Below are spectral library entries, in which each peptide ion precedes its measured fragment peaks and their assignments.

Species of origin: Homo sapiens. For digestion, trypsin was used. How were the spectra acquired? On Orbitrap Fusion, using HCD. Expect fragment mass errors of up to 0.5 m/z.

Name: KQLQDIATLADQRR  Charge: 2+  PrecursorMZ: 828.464
129.2	0.10
130.1	0.06
159.1	0.04
175.1	0.36 "y1"
186.2	0.04
187.2	0.03
227.1	0.05
239.2	0.04 "b2-H2O"
240.1	0.06 "b2-NH3"
241.2	0.11
244.1	0.05
258.2	0.32
303.3	0.05
324.2	0.05
331.3	0.03 "y2"
357.0	0.04
370.3	0.04 "b3"
376.2	0.06
441.3	0.06 "y3-H2O"
442.3	0.06 "y3-NH3"
459.3	0.57 "y3"
460.3	0.07 "y3 13C"
522.3	0.09 "y9(2+)"
523.0	0.04
574.4	0.04 "y4"
613.4	0.32 "b5"
614.4	0.09 "b5 13C"
645.4	0.03 "y5"
699.4	0.14
700.5	0.14
726.5	0.07 "b6"
734.0	0.22
750.8	0.07
764.6	0.15 "y13(2+)"
798.6	0.09
806.6	0.10
810.7	0.09
811.6	0.11
819.8	1.00 "precursor-H2O(2+)"
820.5	0.39
912.5	0.04 "y8-H2O"
930.6	0.09 "y8"
931.5	0.05 "y8 13C"
963.4	0.06
978.9	0.04
987.5	0.04
1025.6	0.08 "y9-H2O"
1027.6	0.06
1043.5	0.23 "y9"
1044.5	0.14 "y9 13C"
1080.9	0.07
1091.6	0.07
1100.4	0.36
1101.1	0.10
1135.5	0.08
1141.7	0.05 "y10-NH3"
1197.7	0.29 "b11"
1198.6	0.19 "b11 13C"
1269.6	0.03 "y11-NH3"
1382.7	0.05 "y12-NH3"
1481.8	0.11 "b13"
1482.8	0.10 "b13 13C"
1499.9	0.03
1500.8	0.03
Confidence in the match: 99%